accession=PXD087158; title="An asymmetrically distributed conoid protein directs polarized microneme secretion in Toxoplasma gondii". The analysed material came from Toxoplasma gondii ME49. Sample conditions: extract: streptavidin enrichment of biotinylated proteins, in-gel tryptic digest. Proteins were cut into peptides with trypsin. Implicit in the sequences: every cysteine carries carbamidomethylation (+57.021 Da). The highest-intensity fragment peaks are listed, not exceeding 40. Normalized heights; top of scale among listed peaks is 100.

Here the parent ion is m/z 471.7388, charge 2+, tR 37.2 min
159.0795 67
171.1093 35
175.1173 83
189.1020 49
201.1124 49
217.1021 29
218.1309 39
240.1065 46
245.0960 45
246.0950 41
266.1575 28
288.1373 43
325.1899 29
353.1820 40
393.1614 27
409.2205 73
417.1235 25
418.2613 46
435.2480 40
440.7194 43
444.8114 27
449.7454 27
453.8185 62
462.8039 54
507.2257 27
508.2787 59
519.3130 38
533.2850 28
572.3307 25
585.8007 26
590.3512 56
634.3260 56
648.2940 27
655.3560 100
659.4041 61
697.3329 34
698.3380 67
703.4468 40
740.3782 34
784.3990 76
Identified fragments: 175.12: y1 +R, 409.22: y3 +SF, 508.28: y4 +V, 655.36: y5 +F, 784.40: y6 +E, 159.08: b2 +SA
Best hit: SAEFVSFR, very strong
Mods: none | Molecular formula: C43H63N11O13 | Calculated monoisotopic mass: 941.4607 Da | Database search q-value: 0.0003 | Measured neutral mass: 941.463 Da